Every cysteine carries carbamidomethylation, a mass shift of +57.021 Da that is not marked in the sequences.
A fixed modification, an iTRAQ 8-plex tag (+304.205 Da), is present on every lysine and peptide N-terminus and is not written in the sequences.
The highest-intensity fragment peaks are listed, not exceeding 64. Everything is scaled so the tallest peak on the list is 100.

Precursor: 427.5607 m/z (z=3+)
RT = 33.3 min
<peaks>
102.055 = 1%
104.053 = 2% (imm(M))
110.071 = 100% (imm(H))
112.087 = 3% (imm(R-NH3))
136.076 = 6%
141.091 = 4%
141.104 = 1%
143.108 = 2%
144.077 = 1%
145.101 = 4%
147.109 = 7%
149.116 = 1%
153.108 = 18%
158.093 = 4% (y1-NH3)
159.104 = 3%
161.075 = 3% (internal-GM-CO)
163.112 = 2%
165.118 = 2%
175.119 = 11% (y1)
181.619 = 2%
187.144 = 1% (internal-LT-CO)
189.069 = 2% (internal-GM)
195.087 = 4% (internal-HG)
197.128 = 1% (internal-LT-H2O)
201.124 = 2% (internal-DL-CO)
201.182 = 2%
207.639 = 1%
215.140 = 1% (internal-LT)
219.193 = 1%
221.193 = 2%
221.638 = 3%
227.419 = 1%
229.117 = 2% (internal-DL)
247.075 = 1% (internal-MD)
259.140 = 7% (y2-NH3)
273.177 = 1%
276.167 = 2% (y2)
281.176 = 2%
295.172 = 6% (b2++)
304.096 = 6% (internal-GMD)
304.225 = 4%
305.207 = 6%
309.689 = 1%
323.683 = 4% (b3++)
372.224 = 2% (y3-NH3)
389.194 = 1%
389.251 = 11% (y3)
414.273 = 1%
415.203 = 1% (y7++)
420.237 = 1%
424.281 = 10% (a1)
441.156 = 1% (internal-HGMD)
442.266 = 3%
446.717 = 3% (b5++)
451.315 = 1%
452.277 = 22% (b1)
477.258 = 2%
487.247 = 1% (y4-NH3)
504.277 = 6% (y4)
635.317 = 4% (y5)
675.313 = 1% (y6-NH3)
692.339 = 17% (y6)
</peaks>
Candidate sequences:
1. FHGMDLTR - high
Modified residues: only the fixed ones | Molecular formula: C49[13C]7H89N16[15N]O15S | Calculated monoisotopic mass: 1279.6650 Da | Precursor mass error: -3.7 ppm | Backbone bonds with an ion: 7 of 7 | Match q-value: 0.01 | Observed mass: 1279.660 Da | Cleavage: one end was not made by the enzyme | Order not shown by the fragments: none

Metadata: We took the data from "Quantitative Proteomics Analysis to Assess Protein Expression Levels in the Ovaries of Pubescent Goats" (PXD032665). Sample organism: Capra hircus. Sample conditions: strain: Anhui white goat; material: ovary; itraq mix: prepubertal and pubertal ovaries. Proteins were digested with trypsin. The mass spectrometer was Q Exactive HF.